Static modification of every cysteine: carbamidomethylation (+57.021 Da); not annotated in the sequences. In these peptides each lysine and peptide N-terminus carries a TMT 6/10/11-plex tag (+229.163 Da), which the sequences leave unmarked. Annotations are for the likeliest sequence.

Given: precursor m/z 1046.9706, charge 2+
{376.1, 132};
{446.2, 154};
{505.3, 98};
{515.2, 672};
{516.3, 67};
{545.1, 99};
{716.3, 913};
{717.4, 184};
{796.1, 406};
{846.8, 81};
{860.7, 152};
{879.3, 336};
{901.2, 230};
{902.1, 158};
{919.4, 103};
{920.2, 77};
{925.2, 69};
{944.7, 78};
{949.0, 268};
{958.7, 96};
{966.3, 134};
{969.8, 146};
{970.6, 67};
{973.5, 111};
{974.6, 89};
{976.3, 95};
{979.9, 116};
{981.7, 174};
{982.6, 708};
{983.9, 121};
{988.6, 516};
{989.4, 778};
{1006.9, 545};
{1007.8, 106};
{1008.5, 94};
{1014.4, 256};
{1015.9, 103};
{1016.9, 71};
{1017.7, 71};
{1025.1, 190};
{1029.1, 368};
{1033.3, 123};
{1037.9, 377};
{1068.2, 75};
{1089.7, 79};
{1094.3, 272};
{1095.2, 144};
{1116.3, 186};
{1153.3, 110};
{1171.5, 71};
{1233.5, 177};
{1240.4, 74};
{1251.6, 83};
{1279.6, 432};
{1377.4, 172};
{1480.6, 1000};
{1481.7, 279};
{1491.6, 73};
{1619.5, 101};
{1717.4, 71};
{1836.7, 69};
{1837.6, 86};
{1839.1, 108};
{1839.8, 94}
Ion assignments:
y1 +K: 376.1
y2 +E: 505.3
y4 +PN: 716.3
y5 +Y: 879.3
y7 +SQ: 1094.3
y10 +PCE: 1480.6
b2 +SE: 446.2
b9: 1377.4
b12 +PNE: 1717.4
b3-H3PO4: 515.2
b6-H3PO4: 901.2
b7-H2O: 1068.2
b8-H3PO4: 1116.3
b9-H3PO4: 1279.6
b12-H3PO4: 1619.5
prec-H2O++: 1037.9
b3-H3PO4 13C: 516.3
y4 13C: 717.4
b6-H3PO4 13C: 902.1
y7 13C: 1095.2
y10 13C: 1481.7
Call: SES(+79.97)PCESQYPNEK
Estimated confidence: 0.95
Could also be: -
Modifications: phosphorylation on S3
Chemical formula: C79[13C]8H136N19[15N]2O34PS
Monoisotopic mass: 2091.9226 Da
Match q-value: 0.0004
Source protein: THO complex subunit 2 (Thoc2, B1AZI6)
Position in protein: 1514-1526
Neutral mass: 2091.927 Da
Stretches of unproven order: S1-E2, P4-E6, S7-Q8, P10-N11

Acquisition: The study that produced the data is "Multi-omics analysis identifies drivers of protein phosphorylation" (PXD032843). In terms of species, the sample is from Mus musculus. The study asks which genetic factors drive protein phosphorylation across genetically diverse mice. Heart, kidney and liver from one male and one female mouse of each of 58 Collaborative Cross strains were profiled for proteins, phosphopeptides and transcripts. Phosphorylation QTL were mapped and mediation analysis identified kinases and other regulators. Each run is a TMT multiplex of many mice. Urea lysis, reduction/alkylation, Lys-C/trypsin digestion, TMT16plex (heart, kidney) or TMT11plex (liver) labelling with pooled reference channel, Fe-NTA phosphopeptide enrichment; nanoLC on Orbitrap Eclipse/Lumos, SPS-MS3, FAIMS. Sample details: strain: Collaborative Cross strains (mixed in multiplex); material: liver; treatment: fasted 6 hours; extract: Fe-NTA phosphopeptide enrichment; multiplexed samples: male and female mice of 58 Collaborative Cross strains plus pooled reference. Digested with trypsin. Precursors were fragmented using CID. Expect fragment mass errors of up to 0.5 m/z.